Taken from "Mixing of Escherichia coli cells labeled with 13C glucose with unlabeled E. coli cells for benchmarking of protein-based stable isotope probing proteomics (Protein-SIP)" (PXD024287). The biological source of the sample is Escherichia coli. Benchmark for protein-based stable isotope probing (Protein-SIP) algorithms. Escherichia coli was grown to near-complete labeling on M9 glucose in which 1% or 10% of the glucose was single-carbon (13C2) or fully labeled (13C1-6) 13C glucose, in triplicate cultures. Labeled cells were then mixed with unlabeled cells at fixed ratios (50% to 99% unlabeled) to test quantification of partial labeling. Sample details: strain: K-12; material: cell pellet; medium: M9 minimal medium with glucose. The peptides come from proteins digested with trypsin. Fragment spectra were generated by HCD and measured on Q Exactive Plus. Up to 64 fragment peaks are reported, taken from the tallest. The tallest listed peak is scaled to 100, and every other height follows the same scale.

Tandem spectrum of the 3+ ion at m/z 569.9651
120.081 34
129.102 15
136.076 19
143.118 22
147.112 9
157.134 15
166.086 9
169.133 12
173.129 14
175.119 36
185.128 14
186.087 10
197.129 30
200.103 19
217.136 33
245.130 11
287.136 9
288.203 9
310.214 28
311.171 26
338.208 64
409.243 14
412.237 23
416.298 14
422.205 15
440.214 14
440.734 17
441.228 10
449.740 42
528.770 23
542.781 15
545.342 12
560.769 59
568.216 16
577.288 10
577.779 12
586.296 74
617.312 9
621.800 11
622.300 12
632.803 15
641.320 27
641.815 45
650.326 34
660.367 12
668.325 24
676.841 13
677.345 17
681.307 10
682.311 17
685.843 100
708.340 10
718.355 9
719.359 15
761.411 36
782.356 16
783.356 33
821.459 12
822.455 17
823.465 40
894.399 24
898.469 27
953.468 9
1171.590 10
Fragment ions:
y11²⁺ 685.843
y9²⁺ 586.296
b3 338.208
y10-NH3²⁺ 641.815
y7²⁺ 449.740
y6 761.411
y10²⁺ 650.326
a2 197.129
a3 310.214
y10-H2O²⁺ 641.320
y7 898.469
int(AQ) 200.103
y11-H2O²⁺ isotope 677.345
y7-H2O²⁺ 440.734
y8²⁺ 542.781
y1-H2O 129.102
int(IA-CO) 157.134
int(IA) 185.128
b4 409.243
y3 416.298
y11-H2O²⁺ 676.841
y9-NH3²⁺ 577.779
y4 545.342
y5 660.367
y7-NH3²⁺ 441.228
y9-H2O²⁺ 577.288
y9 1171.590
int(AQS) 287.136
y1 147.112
Match: [-17.0265]-QLIAQSWHTDEIRK - 0.99
Modified residues: cyclisation to pyroglutamate on the N-terminus
Molecular formula: C76H118N22O23
Explained intensity: 53%
Bond coverage: 10 of 13
From protein: Phosphoenolpyruvate carboxylase (ppc, Q8X743)
Position in protein: 180-193
Organism: Escherichia coli
Neutral mass: 1706.873 Da
Residues the ladder does not order: Q1-I3, I12-R13